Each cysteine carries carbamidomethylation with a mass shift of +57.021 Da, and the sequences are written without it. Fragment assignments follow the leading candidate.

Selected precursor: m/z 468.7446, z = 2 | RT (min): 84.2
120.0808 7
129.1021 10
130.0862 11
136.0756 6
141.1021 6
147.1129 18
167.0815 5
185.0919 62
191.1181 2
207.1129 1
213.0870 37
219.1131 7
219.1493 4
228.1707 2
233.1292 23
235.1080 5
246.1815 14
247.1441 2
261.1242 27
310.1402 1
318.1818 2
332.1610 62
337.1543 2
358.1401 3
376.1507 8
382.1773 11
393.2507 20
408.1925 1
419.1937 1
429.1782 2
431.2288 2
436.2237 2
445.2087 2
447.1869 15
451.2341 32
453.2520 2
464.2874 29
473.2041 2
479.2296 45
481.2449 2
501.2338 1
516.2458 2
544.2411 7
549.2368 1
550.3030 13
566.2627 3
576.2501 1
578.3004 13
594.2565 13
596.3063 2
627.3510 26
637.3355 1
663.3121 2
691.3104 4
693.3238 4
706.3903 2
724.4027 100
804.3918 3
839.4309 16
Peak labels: {"y1": 147.1129, "y2": 246.1815, "y3": 393.2507, "y4": 464.2874, "y5": 627.3510, "y6": 724.4027, "y7": 839.4309, "b2": 213.0870, "b3": 310.1402, "b4": 473.2041, "b5": 544.2411, "b6": 691.3104, "y1-H2O": 129.1021, "y1-NH3": 130.0862, "y2-H2O": 228.1707, "a2": 185.0919, "a4": 445.2087, "a5": 516.2458, "a6": 663.3121, "int AF-CO": 191.1181, "int YA-CO": 207.1129, "int AF": 219.1131, "int FV-CO": 219.1493, "int PY-CO": 233.1292, "int YA": 235.1080, "int FV": 247.1441, "int PY": 261.1242, "int AFV": 318.1818, "int PYA": 332.1610, "int DPY": 376.1507, "int YAF": 382.1773, "int DPYA": 447.1869, "int PYAF": 479.2296, "int YAFV": 481.2449, "int PYAFV": 578.3004, "imm. F": 120.0808, "imm. Y": 136.0756}
Suggested sequence: PDPYAFVK
How sure: 0.99
Modifications: none
Molecular formula: C46H65N9O12
Mass error: -0.7 ppm
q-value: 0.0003
Precursor neutral mass: 935.475 Da
Termini: one end was not made by the enzyme

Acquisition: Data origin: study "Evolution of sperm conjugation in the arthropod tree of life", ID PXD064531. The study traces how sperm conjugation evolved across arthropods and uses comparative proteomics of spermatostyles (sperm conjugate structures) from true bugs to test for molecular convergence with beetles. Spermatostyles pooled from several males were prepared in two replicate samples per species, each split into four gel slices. Recorded for this sample: organism: Cuerna striata; material: spermatostyles (pooled from several males); extract: SDS-PAGE gel slice, in-gel tryptic digest; fraction: gel slice 2. The peptides result from digestion with trypsin. Source instrument: Orbitrap Fusion Lumos.